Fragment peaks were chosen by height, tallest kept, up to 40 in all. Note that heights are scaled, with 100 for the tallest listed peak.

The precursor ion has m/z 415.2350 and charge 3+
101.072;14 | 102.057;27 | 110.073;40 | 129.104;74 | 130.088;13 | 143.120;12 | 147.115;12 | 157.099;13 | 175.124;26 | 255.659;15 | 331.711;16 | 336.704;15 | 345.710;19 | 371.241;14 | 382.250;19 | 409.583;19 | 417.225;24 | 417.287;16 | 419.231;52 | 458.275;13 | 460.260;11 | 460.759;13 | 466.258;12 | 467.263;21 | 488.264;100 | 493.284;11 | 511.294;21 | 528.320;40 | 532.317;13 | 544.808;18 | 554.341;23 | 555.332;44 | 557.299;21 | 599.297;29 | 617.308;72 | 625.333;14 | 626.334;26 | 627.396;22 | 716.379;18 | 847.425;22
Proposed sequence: KGLTQVEANQR (0.90)
Elemental formula: C51H90N18O18
Share of listed intensity explained: 43%
Bonds covered: 5 of 10
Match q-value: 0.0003
Protein's organism: Leuconostoc gasicomitatum
Residues the ladder does not order: K1-Q5, N9-Q10
Fragment matches:
m/z 101.072: imm Q
m/z 102.057: imm E
m/z 175.124: y1
m/z 255.659: b5-H2O^2
m/z 382.250: b4-H2O
m/z 417.225: y3
m/z 488.264: y4
m/z 511.294: b5-NH3
m/z 528.320: b5
m/z 599.297: y5-H2O
m/z 617.308: y5
m/z 627.396: b6
m/z 716.379: y6

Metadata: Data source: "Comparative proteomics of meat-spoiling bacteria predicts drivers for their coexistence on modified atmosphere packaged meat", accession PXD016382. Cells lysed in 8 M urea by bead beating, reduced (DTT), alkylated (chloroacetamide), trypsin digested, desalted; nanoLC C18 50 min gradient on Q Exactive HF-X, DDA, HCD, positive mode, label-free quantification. The sample: material: bacterial cells; medium: meat simulation medium; time: exponential growth phase. Proteins were proteolysed with trypsin. Acquisition: HCD on Q Exactive HF-X.